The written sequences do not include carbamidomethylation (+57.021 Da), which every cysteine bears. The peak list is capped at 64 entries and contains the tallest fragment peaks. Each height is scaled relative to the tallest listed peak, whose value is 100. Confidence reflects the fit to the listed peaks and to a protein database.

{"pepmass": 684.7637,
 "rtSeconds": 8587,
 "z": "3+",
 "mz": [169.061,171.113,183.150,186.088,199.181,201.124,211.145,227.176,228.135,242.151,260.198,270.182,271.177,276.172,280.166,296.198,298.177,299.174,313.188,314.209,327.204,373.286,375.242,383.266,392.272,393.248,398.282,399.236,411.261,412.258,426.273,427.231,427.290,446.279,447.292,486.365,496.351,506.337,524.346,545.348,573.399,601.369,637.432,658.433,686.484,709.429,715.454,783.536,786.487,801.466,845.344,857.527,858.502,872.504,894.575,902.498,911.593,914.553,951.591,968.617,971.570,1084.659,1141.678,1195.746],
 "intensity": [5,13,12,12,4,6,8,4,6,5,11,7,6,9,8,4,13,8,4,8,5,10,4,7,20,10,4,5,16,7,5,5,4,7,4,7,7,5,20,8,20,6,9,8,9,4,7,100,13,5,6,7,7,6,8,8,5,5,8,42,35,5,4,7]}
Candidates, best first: not identified

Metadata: Proteolysis: trypsin. What were the spectra measured on? Q Exactive.